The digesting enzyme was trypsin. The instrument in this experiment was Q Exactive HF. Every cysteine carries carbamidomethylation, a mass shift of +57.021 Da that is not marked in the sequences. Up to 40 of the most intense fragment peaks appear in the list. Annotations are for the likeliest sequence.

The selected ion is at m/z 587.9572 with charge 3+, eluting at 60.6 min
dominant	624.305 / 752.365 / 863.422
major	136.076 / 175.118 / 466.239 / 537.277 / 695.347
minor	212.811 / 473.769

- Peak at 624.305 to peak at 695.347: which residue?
  The separation is 71.042, consistent with alanine (A) at residue mass 71.037.

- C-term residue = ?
  R, arginine.

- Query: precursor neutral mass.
  1760.850 Da. Working: subtract the proton mass 1.00728 from the m/z, then multiply by 3.

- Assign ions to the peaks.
  175.118 -> y1, 466.239 -> y3, 537.277 -> y4, 624.305 -> y5, 695.347 -> y6, 752.365 -> y7, 863.422 -> b7, 136.076 -> imm. Y

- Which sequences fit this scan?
  YRELETAFGASAYQR
Probability correct: 99%

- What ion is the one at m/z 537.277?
  m/z 537.277: y4, the last 4 residues (AYQR), charge 1+.

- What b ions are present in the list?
  b7.

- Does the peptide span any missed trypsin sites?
  The peptide has 1, after R2.

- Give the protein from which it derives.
  Phosphoglucomutase (Alpha-D-glucose-1,6-bisphosphate-dependent) (pgm, A0ACD4B4C6, Microbacterium maritypicum), residues 435 to 449; the same sequence is also encoded elsewhere (other genes: 1).